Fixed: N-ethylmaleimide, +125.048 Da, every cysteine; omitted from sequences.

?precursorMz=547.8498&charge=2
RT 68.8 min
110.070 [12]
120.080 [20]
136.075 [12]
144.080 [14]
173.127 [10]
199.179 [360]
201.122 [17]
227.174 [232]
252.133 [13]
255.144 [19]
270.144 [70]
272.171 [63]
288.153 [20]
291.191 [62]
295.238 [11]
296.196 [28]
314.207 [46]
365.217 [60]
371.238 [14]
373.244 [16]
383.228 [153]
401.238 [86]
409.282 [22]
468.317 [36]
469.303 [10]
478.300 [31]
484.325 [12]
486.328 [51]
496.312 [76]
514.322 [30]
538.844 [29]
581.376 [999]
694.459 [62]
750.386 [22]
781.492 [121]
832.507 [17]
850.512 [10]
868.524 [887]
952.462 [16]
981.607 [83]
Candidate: ILSSIPLVPR [favoured, 65%]; or LLSSIPLVPR [outside chance, 35%]
Precursor neutral mass: 1093.685 Da
Annotated peaks, taking the likeliest candidate:
| m/z | ion |
|---|---|
| 173.127 | int(LS-28) |
| 199.179 | a2 |
| 201.122 | int(LS) |
| 227.174 | b2 |
| 255.144 | y2-17 |
| 270.144 | int(LSS-18) |
| 272.171 | y2 |
| 288.153 | int(LSS) |
| 291.191 | y5(2+) |
| 296.196 | b3-18 |
| 314.207 | b3 |
| 371.238 | y3 |
| 373.244 | a4 |
| 383.228 | b4-18 |
| 401.238 | b4 |
| 484.325 | y4 |
| 486.328 | a5 |
| 496.312 | b5-18 |
| 514.322 | b5 |
| 538.844 | precursor-18(2+) |
| 581.376 | y5 |
| 694.459 | y6 |
| 781.492 | y7 |
| 850.512 | y8-18 |
| 868.524 | y8 |
| 981.607 | y9 |

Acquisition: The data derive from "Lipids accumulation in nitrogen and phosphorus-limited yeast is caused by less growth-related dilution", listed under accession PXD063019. Organisms in this study: Yarrowia lipolytica and Rhodotorula toruloides. Recorded for this sample: strain: IFO0880; material: cells; method: label-free data-dependent acquisition, Orbitrap Fusion Lumos. Proteins were digested with trypsin. Peptides were fragmented with HCD.